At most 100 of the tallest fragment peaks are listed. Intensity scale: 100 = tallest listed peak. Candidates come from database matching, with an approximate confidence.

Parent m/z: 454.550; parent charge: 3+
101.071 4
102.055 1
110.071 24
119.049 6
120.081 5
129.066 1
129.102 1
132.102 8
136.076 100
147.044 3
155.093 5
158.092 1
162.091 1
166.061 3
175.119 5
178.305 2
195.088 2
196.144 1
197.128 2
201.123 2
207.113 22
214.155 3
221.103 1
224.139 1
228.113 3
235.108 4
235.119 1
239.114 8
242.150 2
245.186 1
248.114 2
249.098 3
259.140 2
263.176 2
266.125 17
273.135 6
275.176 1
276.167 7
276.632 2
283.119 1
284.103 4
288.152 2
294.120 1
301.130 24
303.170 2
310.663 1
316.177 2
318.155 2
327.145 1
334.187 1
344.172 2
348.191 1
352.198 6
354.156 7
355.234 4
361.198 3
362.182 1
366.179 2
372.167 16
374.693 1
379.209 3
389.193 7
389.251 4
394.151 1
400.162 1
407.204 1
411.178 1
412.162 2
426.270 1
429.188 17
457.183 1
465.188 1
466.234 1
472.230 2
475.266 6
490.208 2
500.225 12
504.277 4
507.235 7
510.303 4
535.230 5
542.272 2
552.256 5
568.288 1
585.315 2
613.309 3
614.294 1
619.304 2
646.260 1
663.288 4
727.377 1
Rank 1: THLFDEDDITR
Assignment confidence: firm
Alternative assignments: none
PTMs: none; Chemical formula: C58H88N16O22; Bonds covered: 8 of 10; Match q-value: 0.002; Termini: one end was not made by the enzyme; Order taken from the database: T1-H2, F4-D5
Explained peaks:
110.07 Imm-H
239.11 b2
276.17 y2
352.20 b3
175.12 y1
120.08 Imm-F
504.28 y4
389.25 y3
619.30 y5
259.14 y2-NH3
614.29 b5
102.06 Imm-E
158.09 y1-NH3
334.19 b3-H2O
221.10 b2-H2O

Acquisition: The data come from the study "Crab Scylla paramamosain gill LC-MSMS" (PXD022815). Origin (species): Scylla paramamosain. Enzymatic digestion was performed using trypsin. Data were collected with HCD fragmentation on Orbitrap Fusion Lumos.